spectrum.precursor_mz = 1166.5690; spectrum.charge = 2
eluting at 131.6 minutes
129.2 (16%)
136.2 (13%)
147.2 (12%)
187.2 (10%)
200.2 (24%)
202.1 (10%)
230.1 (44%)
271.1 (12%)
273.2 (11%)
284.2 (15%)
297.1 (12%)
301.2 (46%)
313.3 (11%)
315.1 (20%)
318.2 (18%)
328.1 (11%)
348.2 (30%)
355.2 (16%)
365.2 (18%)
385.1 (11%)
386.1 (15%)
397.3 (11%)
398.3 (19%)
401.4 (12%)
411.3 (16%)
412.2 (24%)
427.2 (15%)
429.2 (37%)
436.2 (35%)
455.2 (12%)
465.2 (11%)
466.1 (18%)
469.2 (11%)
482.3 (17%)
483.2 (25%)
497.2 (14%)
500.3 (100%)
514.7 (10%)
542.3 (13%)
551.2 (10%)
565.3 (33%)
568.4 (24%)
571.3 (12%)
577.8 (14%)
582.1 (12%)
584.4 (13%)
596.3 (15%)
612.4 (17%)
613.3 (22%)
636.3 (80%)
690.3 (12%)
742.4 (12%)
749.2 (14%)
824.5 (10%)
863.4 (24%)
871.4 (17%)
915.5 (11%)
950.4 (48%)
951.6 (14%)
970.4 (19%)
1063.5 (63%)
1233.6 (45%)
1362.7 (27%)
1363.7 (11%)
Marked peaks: 147.2 [y1 +K]; 365.2 [y2 +W[+31.9898]]; 436.2 [y3 +A]; 565.3 [y4 +E]; 636.3 [y5 +A]; 863.4 [y7 +NI]; 950.4 [y8 +S]; 1063.5 [y9 +L]; 1233.6 [y11 +GL]; 1362.7 [y12 +E]; 230.1 [b2 +ND]; 301.2 [b3 +A]; 429.2 [b4 +Q]; 500.3 [b5 +A]; 613.3 [b6 +I]; 742.4 [b7 +E]; 871.4 [b8 +E]; 970.4 [b9 +V]; 129.2 [y1-H2O]; 348.2 [y2-NH3]; 412.2 [b4-NH3]; 482.3 [b5-H2O]; 483.2 [b5-NH3]; 596.3 [b6-NH3]; 202.1 [a2]; 273.2 [a3]; 951.6 [y8 iso1]; 1363.7 [y12 iso1]
First choice: NDAQAIEEVEGLLSNIAEAW[+31.9898]K [good]
Modifications: dioxidation on W20 | Molecular formula: C100H158N26O38 | Monoisotopic mass: 2331.1230 Da | Share of listed intensity explained: 63% | Measured neutral mass: 2331.123 Da | Residues whose order the peaks leave open: N1-D2, G11-L12, N15-I16

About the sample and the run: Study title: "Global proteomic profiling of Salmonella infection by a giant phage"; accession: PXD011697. Taxonomy: Salmonella phage SPN3US. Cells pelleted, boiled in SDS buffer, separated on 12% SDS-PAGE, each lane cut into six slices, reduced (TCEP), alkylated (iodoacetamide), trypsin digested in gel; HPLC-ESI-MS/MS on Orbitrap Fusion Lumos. Enzyme: trypsin. The experiment used Orbitrap Fusion Lumos as its mass spectrometer. Low-resolution MS/MS; allow 0.5 m/z on fragment masses.